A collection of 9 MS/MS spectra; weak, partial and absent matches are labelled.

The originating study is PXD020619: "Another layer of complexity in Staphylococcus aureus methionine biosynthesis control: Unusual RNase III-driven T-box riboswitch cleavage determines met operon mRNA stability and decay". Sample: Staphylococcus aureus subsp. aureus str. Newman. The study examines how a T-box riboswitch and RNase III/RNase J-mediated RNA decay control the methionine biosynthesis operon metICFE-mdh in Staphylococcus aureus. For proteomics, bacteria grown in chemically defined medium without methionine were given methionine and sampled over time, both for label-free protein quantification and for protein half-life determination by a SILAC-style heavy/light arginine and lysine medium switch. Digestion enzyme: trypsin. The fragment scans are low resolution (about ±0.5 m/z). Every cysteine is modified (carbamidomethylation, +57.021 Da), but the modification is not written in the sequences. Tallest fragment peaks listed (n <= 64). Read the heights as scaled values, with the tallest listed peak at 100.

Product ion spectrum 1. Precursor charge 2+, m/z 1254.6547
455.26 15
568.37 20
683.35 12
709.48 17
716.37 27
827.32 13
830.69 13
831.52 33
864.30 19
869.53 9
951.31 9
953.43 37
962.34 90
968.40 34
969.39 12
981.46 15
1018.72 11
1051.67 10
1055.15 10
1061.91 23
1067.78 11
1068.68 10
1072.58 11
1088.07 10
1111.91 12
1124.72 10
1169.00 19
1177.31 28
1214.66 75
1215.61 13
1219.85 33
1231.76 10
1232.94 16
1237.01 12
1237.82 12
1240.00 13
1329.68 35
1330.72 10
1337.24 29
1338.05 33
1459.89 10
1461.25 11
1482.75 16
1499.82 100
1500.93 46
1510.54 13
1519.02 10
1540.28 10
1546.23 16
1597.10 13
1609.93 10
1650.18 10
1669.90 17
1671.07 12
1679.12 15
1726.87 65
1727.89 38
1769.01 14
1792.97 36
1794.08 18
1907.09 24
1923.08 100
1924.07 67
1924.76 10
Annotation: none
Proposed sequence: unknown

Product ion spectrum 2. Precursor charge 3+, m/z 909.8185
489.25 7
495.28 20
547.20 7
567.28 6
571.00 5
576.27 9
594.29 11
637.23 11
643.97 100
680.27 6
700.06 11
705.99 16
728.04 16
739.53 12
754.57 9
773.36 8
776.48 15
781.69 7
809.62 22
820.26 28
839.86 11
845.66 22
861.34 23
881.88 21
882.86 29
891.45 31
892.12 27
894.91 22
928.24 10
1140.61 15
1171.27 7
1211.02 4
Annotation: none
Proposed sequence: no reliable match

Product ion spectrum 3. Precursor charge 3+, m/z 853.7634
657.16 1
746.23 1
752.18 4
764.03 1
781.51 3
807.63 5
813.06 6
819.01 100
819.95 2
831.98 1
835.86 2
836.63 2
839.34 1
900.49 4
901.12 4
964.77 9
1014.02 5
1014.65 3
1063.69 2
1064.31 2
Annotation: none
Proposed sequence: none found

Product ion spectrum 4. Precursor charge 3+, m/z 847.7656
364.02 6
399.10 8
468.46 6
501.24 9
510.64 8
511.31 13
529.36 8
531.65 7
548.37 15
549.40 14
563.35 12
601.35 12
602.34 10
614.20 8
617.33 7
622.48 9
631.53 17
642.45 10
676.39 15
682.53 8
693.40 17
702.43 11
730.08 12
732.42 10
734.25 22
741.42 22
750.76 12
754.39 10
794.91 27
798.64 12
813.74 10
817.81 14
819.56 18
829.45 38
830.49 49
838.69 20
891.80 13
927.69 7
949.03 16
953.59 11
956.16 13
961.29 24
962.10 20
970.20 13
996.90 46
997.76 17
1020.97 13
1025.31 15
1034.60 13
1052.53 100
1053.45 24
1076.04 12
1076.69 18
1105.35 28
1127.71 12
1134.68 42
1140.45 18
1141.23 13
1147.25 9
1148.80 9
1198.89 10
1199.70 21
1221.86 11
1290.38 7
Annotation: none
Proposed sequence: unknown

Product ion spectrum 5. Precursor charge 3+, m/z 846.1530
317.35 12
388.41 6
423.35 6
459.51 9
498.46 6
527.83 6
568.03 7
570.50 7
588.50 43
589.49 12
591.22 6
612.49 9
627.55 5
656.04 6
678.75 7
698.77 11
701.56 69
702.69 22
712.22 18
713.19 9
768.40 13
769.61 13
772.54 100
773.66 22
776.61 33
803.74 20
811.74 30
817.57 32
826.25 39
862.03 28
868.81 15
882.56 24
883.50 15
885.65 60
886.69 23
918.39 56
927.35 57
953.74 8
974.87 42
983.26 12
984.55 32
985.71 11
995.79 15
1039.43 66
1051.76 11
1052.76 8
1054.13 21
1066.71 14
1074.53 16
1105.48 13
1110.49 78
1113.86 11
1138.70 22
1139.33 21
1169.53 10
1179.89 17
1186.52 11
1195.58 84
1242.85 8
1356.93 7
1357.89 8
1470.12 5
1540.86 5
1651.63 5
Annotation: none
Proposed sequence: unknown

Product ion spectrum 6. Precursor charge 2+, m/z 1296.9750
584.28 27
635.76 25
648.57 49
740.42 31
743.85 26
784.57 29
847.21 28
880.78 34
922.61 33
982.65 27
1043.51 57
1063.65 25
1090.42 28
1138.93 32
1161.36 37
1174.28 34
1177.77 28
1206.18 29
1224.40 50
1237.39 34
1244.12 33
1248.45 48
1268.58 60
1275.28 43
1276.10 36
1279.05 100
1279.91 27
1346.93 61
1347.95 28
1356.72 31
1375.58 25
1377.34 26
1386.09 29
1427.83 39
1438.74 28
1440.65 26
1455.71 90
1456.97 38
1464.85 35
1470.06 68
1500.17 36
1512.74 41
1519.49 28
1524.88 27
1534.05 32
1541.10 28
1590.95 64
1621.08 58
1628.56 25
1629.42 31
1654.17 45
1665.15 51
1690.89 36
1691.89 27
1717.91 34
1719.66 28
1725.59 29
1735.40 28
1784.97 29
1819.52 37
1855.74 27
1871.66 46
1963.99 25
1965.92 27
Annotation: none
Proposed sequence: unassigned

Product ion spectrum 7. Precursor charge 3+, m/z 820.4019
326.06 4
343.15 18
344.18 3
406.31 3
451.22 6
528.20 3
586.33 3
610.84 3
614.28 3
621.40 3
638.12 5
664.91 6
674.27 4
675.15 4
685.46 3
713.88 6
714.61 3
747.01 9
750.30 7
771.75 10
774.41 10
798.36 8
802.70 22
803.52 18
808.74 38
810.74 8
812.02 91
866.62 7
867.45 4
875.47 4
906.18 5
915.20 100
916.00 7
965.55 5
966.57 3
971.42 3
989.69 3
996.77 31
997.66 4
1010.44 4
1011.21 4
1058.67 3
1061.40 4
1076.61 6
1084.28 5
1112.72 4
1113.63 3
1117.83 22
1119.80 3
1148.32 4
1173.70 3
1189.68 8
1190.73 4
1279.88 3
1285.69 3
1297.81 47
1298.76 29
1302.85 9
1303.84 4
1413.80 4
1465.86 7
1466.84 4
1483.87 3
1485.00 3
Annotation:
915.20: y17^2
996.77: y18^2
1117.83: y20^2
771.75: b21^3 or y21-18^3
810.74: y8
798.36: b7-17
866.62: y16^2
451.22: b4-17
1076.61: y10-18
714.61: y13^2
614.28: b5-17
621.40: y11^2
Proposed sequence: QPLEYPSCGSVFQRPPGHFAGK
Conf.: confident, 99%
Modified residues: only the fixed ones; Monoisotopic mass: 2458.1852 Da; Precursor mass error: -0.5 ppm; Share of listed intensity explained: 31%; Protein: UDP-N-acetylenolpyruvoylglucosamine reductase (murB, A6QF47); Residues: 217-238

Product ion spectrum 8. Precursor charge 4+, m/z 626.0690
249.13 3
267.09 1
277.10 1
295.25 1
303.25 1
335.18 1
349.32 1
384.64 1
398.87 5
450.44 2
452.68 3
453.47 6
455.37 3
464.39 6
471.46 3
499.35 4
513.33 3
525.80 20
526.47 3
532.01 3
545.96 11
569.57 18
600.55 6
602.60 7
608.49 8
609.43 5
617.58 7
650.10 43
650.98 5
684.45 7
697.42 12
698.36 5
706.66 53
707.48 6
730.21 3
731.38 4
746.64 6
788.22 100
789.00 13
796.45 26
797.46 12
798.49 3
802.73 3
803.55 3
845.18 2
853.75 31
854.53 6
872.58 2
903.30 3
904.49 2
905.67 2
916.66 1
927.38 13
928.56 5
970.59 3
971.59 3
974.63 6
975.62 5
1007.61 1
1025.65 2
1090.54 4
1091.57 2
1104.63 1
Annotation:
788.22: y13^2
706.66: y12^2
650.10: y11^2
853.75: y14^2
796.45: b6
525.80: y13^3
569.57: y14^3
927.38: b7
697.42: b5
797.46: b6+i
545.96: b8^2
600.55: y10^2
464.39: b7^2
398.87: b6^2
698.36: b5+i
1090.54: b8
730.21: b11^2
903.30: y15^2
1025.65: y9-18
1091.57: b8+i
Proposed sequence: M(+15.99)RTYEVMYIVRPNIEEDAKK
Conf.: probable, 90%
Modified residues: oxidation on M1; Monoisotopic mass: 2500.2454 Da; Precursor mass error: +0.6 ppm; Share of listed intensity explained: 70%; Protein: Small ribosomal subunit protein bS6 (rpsF, A6QE47); Residues: 1-20

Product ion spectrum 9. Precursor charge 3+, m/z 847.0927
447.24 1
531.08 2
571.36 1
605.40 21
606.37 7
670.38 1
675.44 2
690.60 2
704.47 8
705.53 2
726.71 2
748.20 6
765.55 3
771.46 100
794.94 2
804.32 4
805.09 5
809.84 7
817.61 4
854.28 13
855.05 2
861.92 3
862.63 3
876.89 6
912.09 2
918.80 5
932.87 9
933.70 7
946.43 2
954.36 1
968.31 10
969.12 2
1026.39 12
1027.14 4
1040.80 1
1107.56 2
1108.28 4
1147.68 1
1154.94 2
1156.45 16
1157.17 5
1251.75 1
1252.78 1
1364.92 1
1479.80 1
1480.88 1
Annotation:
771.46: y18^3
605.40: y5
1156.45: y18^2
1026.39: y16^2
968.31: b15^2
932.87: y15^2 or y8
704.47: y6
809.84: y19^3
606.37: y5+i
876.89: y14^2
918.80: b14^2
817.61: y7
861.92: b13^2
705.53: y6+i
794.94: y13^2
1107.56: y17^2
675.44: b5
1479.80: b11
1480.88: b11+i
Proposed sequence: LDPYWLYHLYDKDIVPFEGR
Conf.: confident, 99%
Modified residues: none; Monoisotopic mass: 2538.2583 Da; Precursor mass error: -0.8 ppm; Share of listed intensity explained: 73%